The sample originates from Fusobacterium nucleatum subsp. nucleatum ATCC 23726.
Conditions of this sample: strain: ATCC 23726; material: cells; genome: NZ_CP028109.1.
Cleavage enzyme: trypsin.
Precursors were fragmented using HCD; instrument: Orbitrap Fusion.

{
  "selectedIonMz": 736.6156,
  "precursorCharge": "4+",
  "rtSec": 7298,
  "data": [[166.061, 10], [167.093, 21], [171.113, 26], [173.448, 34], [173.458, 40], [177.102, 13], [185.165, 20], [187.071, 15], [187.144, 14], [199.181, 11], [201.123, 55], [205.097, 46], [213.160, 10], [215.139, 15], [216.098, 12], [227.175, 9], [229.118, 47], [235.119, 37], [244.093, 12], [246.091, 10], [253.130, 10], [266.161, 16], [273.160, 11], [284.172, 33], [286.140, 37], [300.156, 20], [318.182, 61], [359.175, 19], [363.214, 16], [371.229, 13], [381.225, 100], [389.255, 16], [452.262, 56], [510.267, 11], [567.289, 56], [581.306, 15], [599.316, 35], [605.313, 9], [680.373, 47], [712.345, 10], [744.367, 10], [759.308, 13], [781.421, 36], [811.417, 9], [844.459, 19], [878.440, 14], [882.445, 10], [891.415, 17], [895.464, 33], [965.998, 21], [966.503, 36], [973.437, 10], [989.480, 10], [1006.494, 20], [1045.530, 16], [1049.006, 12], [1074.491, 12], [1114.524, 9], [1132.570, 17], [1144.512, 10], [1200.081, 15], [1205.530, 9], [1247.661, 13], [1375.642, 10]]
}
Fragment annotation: [(284.172, "y2 +HK"), (381.225, "y3 +P"), (452.262, "y4 +A"), (567.289, "y5 +D"), (680.373, "y6 +L"), (781.421, "y7 +T"), (895.464, "y8 +N"), (891.415, "y15++"), (1049.006, "y18++ +TTI"), (1114.524, "y19++ +M"), (205.097, "b2 +FG"), (318.182, "b3 +I"), (266.161, "y2-H2O"), (363.214, "y3-H2O"), (878.440, "y8-NH3"), (1006.494, "y9-NH3"), (989.480, "y17-H2O++"), (177.102, "a2"), (286.140, "internal-VEG"), (300.156, "internal-EGL"), (510.267, "internal-TTIH[Carbamidomethyl]")]
Putative peptide: FGIVEGLMTTIH[Carbamidomethyl]AYTNDQNTLDAPHK
Assignment confidence: very weak